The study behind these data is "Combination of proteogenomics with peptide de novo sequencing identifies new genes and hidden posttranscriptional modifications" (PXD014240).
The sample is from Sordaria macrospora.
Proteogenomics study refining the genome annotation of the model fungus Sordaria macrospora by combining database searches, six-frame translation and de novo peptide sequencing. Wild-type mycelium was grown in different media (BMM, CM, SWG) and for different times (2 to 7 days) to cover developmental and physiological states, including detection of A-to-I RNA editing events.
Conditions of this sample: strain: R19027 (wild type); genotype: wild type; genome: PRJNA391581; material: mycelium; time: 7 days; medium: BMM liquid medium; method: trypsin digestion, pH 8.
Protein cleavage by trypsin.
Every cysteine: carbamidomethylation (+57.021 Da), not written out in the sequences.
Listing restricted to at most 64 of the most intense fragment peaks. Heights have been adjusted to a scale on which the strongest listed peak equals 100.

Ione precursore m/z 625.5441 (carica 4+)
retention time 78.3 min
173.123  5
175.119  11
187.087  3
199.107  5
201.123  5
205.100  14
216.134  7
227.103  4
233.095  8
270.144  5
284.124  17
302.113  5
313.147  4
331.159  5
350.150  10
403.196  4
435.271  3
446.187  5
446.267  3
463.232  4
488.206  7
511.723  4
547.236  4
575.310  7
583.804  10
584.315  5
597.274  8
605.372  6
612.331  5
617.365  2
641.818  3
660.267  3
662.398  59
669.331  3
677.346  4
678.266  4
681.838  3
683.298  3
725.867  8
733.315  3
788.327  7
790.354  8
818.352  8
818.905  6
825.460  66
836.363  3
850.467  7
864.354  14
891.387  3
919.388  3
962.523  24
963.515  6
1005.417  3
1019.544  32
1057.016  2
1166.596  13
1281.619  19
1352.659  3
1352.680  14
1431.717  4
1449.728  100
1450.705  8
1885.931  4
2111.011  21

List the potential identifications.
MTDSKDWWPADFGHYGGLFIR
Posterior probability: 0.99

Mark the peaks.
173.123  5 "unknown"
175.119  11 "y1"
187.087  3 "unknown"
199.107  5 "unknown"
201.123  5 "unknown"
205.100  14 "a2"
216.134  7 "internal SK"
227.103  4 "unknown"
233.095  8 "b2"
270.144  5 "unknown"
284.124  17 "internal PAD"
302.113  5 "internal DW"
313.147  4 "internal DSK-H2O"
331.159  5 "internal DSK"
350.150  10 "unknown"
403.196  4 "unknown"
435.271  3 "y3"
446.187  5 "internal DSKD"
446.267  3 "unknown"
463.232  4 "unknown"
488.206  7 "unknown"
511.723  4 "unknown"
547.236  4 "unknown"
575.310  7 "unknown"
583.804  10 "y10²⁺"
584.315  5 "unknown"
597.274  8 "unknown"
605.372  6 "y5"
612.331  5 "unknown"
617.365  2 "unknown"
641.818  3 "unknown"
660.267  3 "b6-H2O"
662.398  59 "y6"
669.331  3 "unknown"
677.346  4 "unknown"
678.266  4 "b6"
681.838  3 "unknown"
683.298  3 "unknown"
725.867  8 "unknown"
733.315  3 "unknown"
788.327  7 "unknown"
790.354  8 "unknown"
818.352  8 "unknown"
818.905  6 "unknown"
825.460  66 "y7"
836.363  3 "a7"
850.467  7 "unknown"
864.354  14 "b7"
891.387  3 "unknown"
919.388  3 "b15²⁺"
962.523  24 "y8"
963.515  6 "unknown"
1005.417  3 "unknown"
1019.544  32 "y9"
1057.016  2 "unknown"
1166.596  13 "y10"
1281.619  19 "y11"
1352.659  3 "unknown"
1352.680  14 "y12"
1431.717  4 "y13-H2O"
1449.728  100 "y13"
1450.705  8 "unknown"
1885.931  4 "unknown"
2111.011  21 "unknown"